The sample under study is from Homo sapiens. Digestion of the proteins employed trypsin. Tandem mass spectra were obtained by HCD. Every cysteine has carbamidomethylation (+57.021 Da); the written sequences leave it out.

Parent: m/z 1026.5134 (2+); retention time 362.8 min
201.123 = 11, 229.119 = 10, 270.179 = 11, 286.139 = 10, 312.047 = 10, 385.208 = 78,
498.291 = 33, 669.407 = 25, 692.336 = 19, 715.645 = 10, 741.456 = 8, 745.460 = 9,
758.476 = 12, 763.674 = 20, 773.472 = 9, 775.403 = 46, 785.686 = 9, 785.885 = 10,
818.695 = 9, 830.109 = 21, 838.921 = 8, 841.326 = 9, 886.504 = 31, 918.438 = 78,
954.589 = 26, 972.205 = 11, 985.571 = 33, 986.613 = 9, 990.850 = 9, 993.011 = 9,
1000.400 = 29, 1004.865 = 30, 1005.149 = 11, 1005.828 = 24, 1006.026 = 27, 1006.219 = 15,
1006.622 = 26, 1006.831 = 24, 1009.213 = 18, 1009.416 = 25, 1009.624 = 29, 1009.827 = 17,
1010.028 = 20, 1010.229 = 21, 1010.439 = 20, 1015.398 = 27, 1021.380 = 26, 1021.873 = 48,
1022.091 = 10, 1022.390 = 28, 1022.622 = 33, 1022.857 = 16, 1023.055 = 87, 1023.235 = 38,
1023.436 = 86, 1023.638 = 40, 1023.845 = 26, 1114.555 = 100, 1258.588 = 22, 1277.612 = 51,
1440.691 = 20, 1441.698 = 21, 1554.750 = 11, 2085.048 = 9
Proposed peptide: (+43.01)-IIDINYYPVPEACLSNK (confidence 99%)
Modifications: carbamylation on the N-terminus
Molecular formula: C92H142N22O29S
Calculated mass: 2051.0034 Da
Precursor error: +4.3 ppm
From protein: Ribonucleoside-diphosphate reductase large subunit (RRM1, P23921)
Organism: Homo sapiens
Neutral mass: 2051.012 Da
Order not fixed by the main ion series: I1-I2, P8-V9, P10-E11, A12-K17
Peak assignments:
- b2, 270.179
- b3, 385.208
- b4, 498.291
- y6, 692.336
- b6, 775.403
- y8, 918.438
- y10, 1114.555
- y11, 1277.612
- y12, 1440.691
- y12 isotope, 1441.698
- y13, 1554.750